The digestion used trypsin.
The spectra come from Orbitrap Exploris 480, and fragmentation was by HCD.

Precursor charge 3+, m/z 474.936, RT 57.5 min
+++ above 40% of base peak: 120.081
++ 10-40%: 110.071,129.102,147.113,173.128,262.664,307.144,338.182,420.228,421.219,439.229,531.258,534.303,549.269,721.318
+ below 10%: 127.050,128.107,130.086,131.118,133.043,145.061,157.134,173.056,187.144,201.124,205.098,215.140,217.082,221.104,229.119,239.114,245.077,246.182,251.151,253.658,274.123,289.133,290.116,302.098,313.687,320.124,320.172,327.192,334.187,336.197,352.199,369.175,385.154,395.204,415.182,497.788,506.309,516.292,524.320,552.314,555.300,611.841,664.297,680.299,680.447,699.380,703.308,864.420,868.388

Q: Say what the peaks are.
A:
ion	m/z
immonium H	110.071
y1-H2O	129.102
y1-NH3	130.086
y1	147.113
a2	173.128
b2	201.124
y2	246.182
y9++	497.788
y10++	555.300
y11++	611.841
y6	680.447

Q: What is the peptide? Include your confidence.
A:
- SLLDGQEHIALVK | near certain
Further peaks fit a co-eluting peptide: SLHTLFGDELC[Carbamidomethyl]K (3+, m/z 473.90): y2 307.144, b3 338.182, y3 420.228, b4 439.229, y4 549.269, b5 552.314, y5 664.297, b6 699.380, y6 721.318, y7 868.388